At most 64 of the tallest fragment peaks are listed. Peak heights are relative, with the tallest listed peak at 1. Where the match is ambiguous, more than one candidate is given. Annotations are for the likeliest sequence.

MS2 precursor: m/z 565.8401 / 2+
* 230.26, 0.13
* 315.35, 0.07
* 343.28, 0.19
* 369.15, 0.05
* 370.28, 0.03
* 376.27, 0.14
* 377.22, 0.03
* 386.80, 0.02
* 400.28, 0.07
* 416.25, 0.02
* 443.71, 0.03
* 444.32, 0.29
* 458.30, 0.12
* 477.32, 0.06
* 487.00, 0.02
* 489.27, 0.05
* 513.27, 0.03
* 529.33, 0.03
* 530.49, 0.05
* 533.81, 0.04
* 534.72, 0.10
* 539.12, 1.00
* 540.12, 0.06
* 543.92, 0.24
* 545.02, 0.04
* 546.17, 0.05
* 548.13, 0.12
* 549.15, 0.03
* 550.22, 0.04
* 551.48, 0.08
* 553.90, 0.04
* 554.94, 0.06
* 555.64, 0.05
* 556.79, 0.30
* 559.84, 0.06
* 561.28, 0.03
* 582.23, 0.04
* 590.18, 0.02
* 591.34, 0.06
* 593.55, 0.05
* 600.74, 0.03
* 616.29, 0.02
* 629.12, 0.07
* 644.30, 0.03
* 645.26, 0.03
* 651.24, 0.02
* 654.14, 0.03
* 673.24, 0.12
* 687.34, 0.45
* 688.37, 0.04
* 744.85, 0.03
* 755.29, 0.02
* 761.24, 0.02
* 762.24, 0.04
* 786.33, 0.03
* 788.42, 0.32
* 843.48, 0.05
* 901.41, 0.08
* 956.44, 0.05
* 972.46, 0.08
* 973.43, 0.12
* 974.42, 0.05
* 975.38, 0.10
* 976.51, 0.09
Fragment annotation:
mz,ion
458.30,y4
644.30,y6
788.42,y8
343.28,b1
400.28,b2
673.24,b5
843.48,b7
556.79,prec-H2O 2+
Top candidate: [TMT6plex]-LGSGELGLR - 99%
PTMs: a TMT 6/10/11-plex tag on the N-terminus
Elemental formula: C46[13C]4H88N13[15N]O15
Theoretical neutral mass: 1129.6658 Da
Matched intensity: 21%
Protein: Anoctamin-8 (Ano8, Q6PB70)
Protein positions: 495-503
Species: Mus musculus
Order taken from the database: G4-E5, L6-G7, L8-R9

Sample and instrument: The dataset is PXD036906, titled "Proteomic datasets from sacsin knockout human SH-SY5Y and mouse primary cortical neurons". Organism of origin: Mus musculus. Digestion of the proteins employed trypsin. Spectra were acquired by CID fragmentation. Fragments were measured at unit resolution, so match them within 0.5 m/z.